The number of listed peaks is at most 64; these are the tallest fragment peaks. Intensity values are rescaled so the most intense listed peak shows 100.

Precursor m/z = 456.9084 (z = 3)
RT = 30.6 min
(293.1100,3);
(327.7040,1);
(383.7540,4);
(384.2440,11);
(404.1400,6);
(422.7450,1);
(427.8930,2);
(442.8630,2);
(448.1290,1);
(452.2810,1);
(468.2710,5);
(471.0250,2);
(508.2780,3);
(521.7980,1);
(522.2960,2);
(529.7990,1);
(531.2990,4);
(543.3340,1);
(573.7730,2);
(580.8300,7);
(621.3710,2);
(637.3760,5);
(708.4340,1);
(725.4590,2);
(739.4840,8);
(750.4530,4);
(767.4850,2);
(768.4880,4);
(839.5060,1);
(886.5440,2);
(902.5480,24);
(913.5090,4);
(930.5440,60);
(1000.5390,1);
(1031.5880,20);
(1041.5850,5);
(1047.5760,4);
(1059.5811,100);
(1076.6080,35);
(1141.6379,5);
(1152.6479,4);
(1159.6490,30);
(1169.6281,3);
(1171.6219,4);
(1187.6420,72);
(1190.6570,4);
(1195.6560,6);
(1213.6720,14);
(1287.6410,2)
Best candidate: RIRDLLYEQY
Match confidence: 0.98
Next best: none
Modifications: none; Molecular formula: C62H97N17O18; Bonds covered: 5 of 9; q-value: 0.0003; Observed mass: 1367.703 Da; Residues whose order the peaks leave open: R1-L5
Fragment ions:
(293.1100,3) = y2-17;
(327.7040,1) = b5^2;
(383.7540,4) = none;
(384.2440,11) = b6^2;
(404.1400,6) = none;
(422.7450,1) = none;
(427.8930,2) = none;
(442.8630,2) = none;
(448.1290,1) = none;
(452.2810,1) = none;
(468.2710,5) = none;
(471.0250,2) = none;
(508.2780,3) = none;
(521.7980,1) = none;
(522.2960,2) = none;
(529.7990,1) = none;
(531.2990,4) = none;
(543.3340,1) = none;
(573.7730,2) = none;
(580.8300,7) = none;
(621.3710,2) = none;
(637.3760,5) = b5-17;
(708.4340,1) = none;
(725.4590,2) = none;
(739.4840,8) = a6;
(750.4530,4) = b6-17;
(767.4850,2) = b6;
(768.4880,4) = none;
(839.5060,1) = none;
(886.5440,2) = none;
(902.5480,24) = a7;
(913.5090,4) = b7-17;
(930.5440,60) = b7;
(1000.5390,1) = none;
(1031.5880,20) = a8;
(1041.5850,5) = b8-18;
(1047.5760,4) = none;
(1059.5811,100) = b8;
(1076.6080,35) = none;
(1141.6379,5) = none;
(1152.6479,4) = none;
(1159.6490,30) = a9;
(1169.6281,3) = b9-18;
(1171.6219,4) = none;
(1187.6420,72) = b9;
(1190.6570,4) = none;
(1195.6560,6) = none;
(1213.6720,14) = none;
(1287.6410,2) = none

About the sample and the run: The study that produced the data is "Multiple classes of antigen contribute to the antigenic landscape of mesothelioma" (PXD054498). Organism of origin: Homo sapiens. The peptides were analyzed without enzymatic digestion. Analysis was carried out on Bruker Daltonics timsTOF series.